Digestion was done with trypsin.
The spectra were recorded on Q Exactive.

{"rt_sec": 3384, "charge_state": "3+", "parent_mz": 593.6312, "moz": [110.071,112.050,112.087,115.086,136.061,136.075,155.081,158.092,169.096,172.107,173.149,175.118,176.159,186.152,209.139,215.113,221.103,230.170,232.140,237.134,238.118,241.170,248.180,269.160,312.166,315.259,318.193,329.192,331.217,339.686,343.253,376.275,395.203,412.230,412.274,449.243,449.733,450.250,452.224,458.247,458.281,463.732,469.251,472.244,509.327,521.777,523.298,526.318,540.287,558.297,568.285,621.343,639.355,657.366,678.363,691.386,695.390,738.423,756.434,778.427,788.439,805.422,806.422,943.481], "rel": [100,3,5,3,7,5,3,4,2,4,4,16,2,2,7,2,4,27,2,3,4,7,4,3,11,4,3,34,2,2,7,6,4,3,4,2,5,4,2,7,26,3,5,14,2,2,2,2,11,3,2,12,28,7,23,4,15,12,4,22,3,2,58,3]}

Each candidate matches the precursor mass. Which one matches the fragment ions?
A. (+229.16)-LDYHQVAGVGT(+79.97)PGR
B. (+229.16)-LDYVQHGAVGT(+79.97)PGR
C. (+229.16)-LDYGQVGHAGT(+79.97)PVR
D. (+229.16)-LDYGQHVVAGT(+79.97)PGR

Selected: D, (+229.16)-LDYGQHVVAGT(+79.97)PGR. Matches (b and y ions) = 6 for A, 7 for B, 6 for C and 11 for D.

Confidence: very high
Identified fragments:
110.071 → Imm-H
806.422 → b5
329.192 → y3
639.355 → y7-H3PO4
230.170 → tag ion
458.281 → b2
678.363 → b4
778.427 → a5
175.118 → y1
472.244 → b6++
738.423 → y8-H3PO4
621.343 → b3
540.287 → y6-H3PO4
312.166 → y3-NH3
343.253 → b1
209.139 → int HV-CO
136.075 → Imm-Y
469.251 → y5-H3PO4
112.087 → Imm-R-NH3
315.259 → a1
158.092 → y1-NH3
237.134 → int HV
463.732 → b6-NH3++
943.481 → b6
155.081 → int PG
412.230 → y4-H3PO4
521.777 → b7++
215.113 → y2-NH3
232.140 → y2